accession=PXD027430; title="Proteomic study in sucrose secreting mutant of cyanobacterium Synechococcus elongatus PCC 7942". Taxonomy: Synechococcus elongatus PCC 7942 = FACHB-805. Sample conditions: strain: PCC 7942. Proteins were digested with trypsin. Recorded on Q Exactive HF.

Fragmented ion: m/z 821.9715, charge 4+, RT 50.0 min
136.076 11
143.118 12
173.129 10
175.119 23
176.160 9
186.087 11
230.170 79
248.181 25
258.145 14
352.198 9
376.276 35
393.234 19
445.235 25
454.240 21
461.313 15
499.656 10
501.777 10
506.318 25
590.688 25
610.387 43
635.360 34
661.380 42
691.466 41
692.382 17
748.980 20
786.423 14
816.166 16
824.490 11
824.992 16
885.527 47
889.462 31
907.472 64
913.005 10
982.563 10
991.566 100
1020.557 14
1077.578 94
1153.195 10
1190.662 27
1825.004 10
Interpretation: [TMT6plex]-YIEGQSIGIIPDGTDDK[TMT6plex]GK[TMT6plex]PHK[TMT6plex]
Posterior probability: 0.99
Modifications: a TMT 6/10/11-plex tag on the N-terminus, a TMT 6/10/11-plex tag on K17, a TMT 6/10/11-plex tag on K19 and a TMT 6/10/11-plex tag on K22
Backbone bonds with an ion: 14 of 21
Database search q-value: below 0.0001
Source protein: Ferredoxin--NADP reductase (Synpcc7942_0978, Q31PL1)
Location: 155-176
Species: Synechococcus elongatus
Residues whose order the peaks leave open: Q5-S6, P11-D12, G13-D15, K17-K19, P20-H21
Assigned peaks: 136.08 [immonium Y] | 186.09 [GQ internal] | 230.17 [tag ion] | 258.15 [SIG internal] | 376.28 [y1] | 393.23 [b1] | 461.31 [y6+++] | 499.66 [y7+++] | 506.32 [b2] | 590.69 [y10+++] | 610.39 [y3] | 635.36 [b3] | 661.38 [y12+++] | 691.47 [y6++] | 692.38 [b4] | 748.98 [y7++] | 885.53 [y10++] | 889.46 [b6-H2O] | 907.47 [b6] | 982.56 [y12-H2O++] | 991.57 [y12++] | 1020.56 [b7] | 1077.58 [b8] | 1190.66 [b9]